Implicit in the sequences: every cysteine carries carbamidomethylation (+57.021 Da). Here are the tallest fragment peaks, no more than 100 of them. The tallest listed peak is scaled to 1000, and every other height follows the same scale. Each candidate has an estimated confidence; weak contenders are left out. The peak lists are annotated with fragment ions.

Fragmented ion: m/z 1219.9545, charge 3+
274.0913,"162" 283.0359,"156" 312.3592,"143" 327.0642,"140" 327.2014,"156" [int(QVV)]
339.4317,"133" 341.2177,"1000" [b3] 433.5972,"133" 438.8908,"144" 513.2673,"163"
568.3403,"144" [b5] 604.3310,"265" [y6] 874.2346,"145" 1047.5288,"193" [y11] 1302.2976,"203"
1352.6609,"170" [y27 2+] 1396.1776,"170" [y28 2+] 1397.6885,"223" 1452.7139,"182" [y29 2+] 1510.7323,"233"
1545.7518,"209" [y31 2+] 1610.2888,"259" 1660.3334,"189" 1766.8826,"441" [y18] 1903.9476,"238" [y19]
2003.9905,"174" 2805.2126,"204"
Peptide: LQVVQADISTVESDAVVHPTSSALYTGGEVGSALEK (prob. 0.90)
Elemental formula: C158H257N41O58; Precursor error: -0.1 ppm; Matched intensity: 53%; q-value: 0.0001; Species: Sparus aurata; Residues whose order the peaks leave open: L1-V3, V4-Q5, A6-D7, T10-V17, P19-Y25, T26-V30, G31-K36

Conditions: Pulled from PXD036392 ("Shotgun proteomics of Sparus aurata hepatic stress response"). In terms of species, the sample is from Sparus aurata. Recorded for this sample: material: liver; trial: overcrowding; time: 54 days. The enzyme used for digestion was trypsin. What were the spectra measured on? Q Exactive.